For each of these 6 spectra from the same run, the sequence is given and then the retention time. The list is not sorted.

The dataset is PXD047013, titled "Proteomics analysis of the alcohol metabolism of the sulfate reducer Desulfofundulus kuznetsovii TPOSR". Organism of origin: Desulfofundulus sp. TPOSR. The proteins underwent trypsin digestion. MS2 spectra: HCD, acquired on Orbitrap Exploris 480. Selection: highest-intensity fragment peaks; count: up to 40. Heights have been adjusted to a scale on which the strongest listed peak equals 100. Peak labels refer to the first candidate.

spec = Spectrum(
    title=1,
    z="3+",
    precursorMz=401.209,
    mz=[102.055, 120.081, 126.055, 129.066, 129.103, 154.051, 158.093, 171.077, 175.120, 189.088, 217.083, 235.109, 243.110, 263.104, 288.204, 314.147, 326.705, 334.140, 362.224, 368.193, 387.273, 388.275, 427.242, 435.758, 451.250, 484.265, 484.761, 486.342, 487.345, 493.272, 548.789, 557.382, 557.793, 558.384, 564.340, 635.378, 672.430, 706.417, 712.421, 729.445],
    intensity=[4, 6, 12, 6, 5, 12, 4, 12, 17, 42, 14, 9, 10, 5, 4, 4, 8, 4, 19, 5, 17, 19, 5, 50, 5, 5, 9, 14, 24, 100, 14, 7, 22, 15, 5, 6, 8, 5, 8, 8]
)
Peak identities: y1 (175.120), y5(2+) (326.705), y6(2+) (362.224), y7(2+) (435.758), y8(2+) (493.272), y9(2+) (557.793), b2 (217.083), y1-17 (158.093), y3-17 (451.250), y4-17 (564.340), y5-17 (635.378), y6-17 (706.417), y7-17(2+) (427.242), y8-18(2+) (484.265), y8-17(2+) (484.761), y9-18(2+) (548.789), a2 (189.088), internal DF-28 (235.109), internal DF (263.104), internal DFA (334.140), imm(E) (102.055), imm(F) (120.081)
Proposed sequence: SEDFAALHRR, almost certain, 99%
Probably co-isolated: AGNAVVLR/2 at m/z 400.24, with b2 (129.066), b3 (243.110), y2 (288.204), b4 (314.147), y3 (387.273), y4 (486.342), y5 (557.382)
RT (min): 13.4

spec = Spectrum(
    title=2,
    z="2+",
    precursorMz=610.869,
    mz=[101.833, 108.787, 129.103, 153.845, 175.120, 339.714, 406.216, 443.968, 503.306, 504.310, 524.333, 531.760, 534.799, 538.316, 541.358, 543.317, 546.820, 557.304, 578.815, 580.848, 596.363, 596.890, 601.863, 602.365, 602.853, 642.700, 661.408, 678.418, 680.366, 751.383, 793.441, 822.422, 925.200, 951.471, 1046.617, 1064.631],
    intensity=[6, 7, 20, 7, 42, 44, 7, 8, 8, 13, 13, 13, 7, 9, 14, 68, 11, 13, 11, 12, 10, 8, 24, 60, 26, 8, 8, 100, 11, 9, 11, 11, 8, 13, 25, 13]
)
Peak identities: y1 (175.120), y4 (541.358), y5 (678.418), y5(2+) (339.714), y6 (793.441), y8(2+) (503.306), y9(2+) (546.820), b5 (543.317), b6 (680.366), b9 (1046.617), y4-17 (524.333), parent-18(2+) (601.863), internal HPLR (504.310)
Proposed sequence: KSIVDHPLRR, almost certain, 99%
RT (min): 9.7

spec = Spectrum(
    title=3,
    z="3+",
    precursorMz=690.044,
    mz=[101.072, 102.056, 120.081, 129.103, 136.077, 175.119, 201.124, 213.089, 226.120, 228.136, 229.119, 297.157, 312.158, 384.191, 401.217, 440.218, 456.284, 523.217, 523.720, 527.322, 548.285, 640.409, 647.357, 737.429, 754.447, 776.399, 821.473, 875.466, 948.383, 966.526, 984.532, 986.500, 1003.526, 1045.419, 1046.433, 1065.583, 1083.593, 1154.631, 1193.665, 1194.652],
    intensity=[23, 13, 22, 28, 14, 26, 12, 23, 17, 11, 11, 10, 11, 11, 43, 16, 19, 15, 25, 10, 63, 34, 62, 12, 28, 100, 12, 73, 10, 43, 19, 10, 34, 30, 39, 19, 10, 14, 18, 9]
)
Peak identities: y1 (175.119), y3 (401.217), y4 (548.285), y5 (647.357), y6 (776.399), y7 (875.466), y8 (1003.526), b4 (456.284), b5 (527.322), b6 (640.409), b7 (754.447), b9 (966.526), b10 (1065.583), b11 (1193.665), y3-17 (384.191), y8-17 (986.500), b2-18 (226.120), b7-17 (737.429), internal VE-28 (201.124), internal PD (213.089), internal LN (228.136), internal VE (229.119), internal PDV (312.158), internal LNPD (440.218), imm(Q) (101.072), imm(E) (102.056), imm(F) (120.081)
Proposed sequence: DKLVALNPDVQVEVFPER, almost certain, 98%
RT (min): 33.3

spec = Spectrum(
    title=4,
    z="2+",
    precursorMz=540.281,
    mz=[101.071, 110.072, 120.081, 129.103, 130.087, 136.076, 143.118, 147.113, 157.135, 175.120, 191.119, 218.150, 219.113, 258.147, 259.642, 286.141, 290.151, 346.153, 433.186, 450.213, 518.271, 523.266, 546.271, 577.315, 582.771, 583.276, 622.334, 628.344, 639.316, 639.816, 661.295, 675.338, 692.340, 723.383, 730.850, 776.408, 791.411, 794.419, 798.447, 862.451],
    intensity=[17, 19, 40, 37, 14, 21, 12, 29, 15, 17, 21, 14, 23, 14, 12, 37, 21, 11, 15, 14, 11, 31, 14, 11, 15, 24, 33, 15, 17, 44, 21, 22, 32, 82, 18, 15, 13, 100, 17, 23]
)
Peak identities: y1 (175.120), y4 (523.266), y5 (622.334), y6 (723.383), y7 (794.419), b3 (286.141), y7-18 (776.408), a3 (258.147), imm(F) (120.081)
Proposed sequence: DGLATVNFSR, almost certain, 99%
RT (min): 25.6

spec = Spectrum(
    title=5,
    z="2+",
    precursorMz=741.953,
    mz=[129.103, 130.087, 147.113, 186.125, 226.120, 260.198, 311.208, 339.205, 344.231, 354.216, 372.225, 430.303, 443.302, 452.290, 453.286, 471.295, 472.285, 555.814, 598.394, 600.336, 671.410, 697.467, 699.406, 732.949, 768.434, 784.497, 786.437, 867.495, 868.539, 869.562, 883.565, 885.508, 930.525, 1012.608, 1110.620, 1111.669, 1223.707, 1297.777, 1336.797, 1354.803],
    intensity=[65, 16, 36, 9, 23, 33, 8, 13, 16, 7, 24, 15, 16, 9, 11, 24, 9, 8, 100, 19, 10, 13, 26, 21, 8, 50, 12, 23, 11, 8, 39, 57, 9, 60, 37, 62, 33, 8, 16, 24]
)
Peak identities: y1 (147.113), y2 (260.198), y4 (430.303), y6 (598.394), y7 (697.467), y8 (784.497), y9 (883.565), y10 (1012.608), y11 (1111.669), y13 (1297.777), y14 (1354.803), b2 (186.125), b4 (372.225), b5 (471.295), b6 (600.336), b7 (699.406), b8 (786.437), b9 (885.508), b12 (1110.620), b12(2+) (555.814), b13 (1223.707), b14 (1336.797), y1-18 (129.103), y1-17 (130.087), b4-18 (354.216), b5-18 (453.286), b8-18 (768.434), b9-18 (867.495), a4 (344.231), a5 (443.302), a7 (671.410), parent-18(2+) (732.949), internal PAG (226.120), internal PAGL (339.205), internal PAGLL (452.290)
Proposed sequence: KGSVVEVSVPAGLLK, almost certain, 99%
RT (min): 28.7

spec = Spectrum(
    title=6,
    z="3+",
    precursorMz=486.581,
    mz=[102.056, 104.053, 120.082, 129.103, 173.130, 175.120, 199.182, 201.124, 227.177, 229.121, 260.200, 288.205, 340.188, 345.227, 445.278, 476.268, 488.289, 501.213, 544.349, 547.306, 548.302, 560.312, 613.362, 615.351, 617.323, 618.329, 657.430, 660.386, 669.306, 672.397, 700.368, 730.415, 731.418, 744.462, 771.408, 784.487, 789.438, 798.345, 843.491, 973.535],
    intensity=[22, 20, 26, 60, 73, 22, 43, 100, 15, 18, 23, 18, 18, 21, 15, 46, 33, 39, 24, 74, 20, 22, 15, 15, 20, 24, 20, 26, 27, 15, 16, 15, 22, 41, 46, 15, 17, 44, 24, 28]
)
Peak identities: y1 (175.120), y3 (345.227), y4 (476.268), y5 (547.306), y6 (660.386), y7 (789.438), b4 (501.213), b6 (669.306), b7 (798.345), imm(E) (102.056), imm(M) (104.053), imm(F) (120.082)
Proposed sequence: HFESPAEIAMLGR, almost certain, 99%
Probably co-isolated: DLSIVLNAK/2 at m/z 486.79, with b2 (229.121), y4 (445.278), y5 (544.349), y6 (657.430), y7 (744.462)
RT (min): 29.2